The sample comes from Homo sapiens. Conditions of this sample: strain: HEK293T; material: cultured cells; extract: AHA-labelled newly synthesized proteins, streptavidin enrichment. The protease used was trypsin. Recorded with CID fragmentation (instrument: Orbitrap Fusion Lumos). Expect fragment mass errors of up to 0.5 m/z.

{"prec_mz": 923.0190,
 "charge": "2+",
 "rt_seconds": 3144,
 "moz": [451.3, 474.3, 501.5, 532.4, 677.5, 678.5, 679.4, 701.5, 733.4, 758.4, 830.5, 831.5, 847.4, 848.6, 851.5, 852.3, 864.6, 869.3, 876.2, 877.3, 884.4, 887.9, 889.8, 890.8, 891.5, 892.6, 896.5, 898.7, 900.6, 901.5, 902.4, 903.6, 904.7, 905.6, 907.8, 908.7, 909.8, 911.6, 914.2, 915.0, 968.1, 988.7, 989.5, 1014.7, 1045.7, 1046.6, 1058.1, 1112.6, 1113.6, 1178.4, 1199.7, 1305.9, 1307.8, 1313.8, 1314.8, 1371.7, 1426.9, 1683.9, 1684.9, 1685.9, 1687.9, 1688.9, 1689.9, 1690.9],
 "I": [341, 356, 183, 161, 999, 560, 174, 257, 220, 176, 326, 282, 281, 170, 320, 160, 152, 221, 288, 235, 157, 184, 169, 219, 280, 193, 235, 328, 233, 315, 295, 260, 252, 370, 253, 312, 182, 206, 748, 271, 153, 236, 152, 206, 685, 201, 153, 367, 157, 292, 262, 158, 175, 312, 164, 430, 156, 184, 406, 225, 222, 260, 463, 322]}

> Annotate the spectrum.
{"y4": 474.3, "y7 +LED": 831.5, "y10 +PAL": 1112.6, "y11 +S": 1199.7, "y12 +N": 1313.8, "y13 +L": 1426.9, "b2 +(+304.21)-NL": 532.4, "b4 +NS": 733.4, "b5 +P": 830.5, "b6 +A": 901.5, "b7 +L": 1014.7, "b10 +LED": 1371.7, "y6-17": 701.5, "b6-17": 884.4, "parent-18(2+)": 914.2, "y10 isotope": 1113.6, "y12 isotope": 1314.8}

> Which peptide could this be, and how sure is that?
(+304.21)-NLNSPALLEDSVIR, 99%